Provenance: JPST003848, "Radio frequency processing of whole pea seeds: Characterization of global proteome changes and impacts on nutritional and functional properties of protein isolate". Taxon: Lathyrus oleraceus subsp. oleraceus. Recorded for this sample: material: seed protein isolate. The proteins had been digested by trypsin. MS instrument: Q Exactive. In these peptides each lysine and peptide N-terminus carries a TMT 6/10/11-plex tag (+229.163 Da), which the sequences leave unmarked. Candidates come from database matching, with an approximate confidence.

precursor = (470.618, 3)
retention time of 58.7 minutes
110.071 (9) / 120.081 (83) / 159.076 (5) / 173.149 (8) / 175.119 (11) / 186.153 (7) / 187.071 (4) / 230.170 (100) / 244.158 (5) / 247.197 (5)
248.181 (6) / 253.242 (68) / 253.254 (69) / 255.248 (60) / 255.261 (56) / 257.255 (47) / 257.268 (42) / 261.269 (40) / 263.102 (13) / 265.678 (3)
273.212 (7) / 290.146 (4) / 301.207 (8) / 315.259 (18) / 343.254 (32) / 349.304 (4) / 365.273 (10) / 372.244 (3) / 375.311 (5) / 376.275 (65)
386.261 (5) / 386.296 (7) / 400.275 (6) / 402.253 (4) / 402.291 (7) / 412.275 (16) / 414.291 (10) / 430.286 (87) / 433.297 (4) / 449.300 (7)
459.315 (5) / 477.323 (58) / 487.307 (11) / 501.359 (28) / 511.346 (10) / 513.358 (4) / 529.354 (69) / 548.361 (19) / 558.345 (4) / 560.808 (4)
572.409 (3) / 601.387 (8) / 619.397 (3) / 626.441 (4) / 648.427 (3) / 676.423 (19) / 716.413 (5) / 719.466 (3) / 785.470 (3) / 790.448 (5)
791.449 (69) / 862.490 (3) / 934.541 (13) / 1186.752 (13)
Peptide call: LSVFDAATK [near certain, 99%]
Mods: only the fixed ones | Molecular formula: C59[13C]8H110N12[15N]2O18 | Calculated monoisotopic mass: 1408.8332 Da | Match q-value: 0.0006 | Source protein: Aconitate hydratase (KIW84_024425, A0A9D4YK54) | Order not shown by the fragments: none
Fragment ions: 376.275 = y1+ | 477.323 = y2+ | 548.361 = y3+ | 619.397 = y4+ | 343.254 = b1+ | 430.286 = b2+ | 529.354 = b3+ | 676.423 = b4+ | 791.449 = b5+ | 862.490 = b6+ | 459.315 = y2-H2O+ | 265.678 = y3-H2O++ | 601.387 = y4-H2O+ | 716.413 = y5-H2O+ | 412.275 = b2-H2O+ | 511.346 = b3-H2O+ | 315.259 = a1+ | 402.291 = a2+ | 501.359 = a3+ | 648.427 = a4+ | 159.076 = int(DA-CO) | 187.071 = int(DA) | 263.102 = int(FD) | 120.081 = F immonium | 230.170 = cleaved tag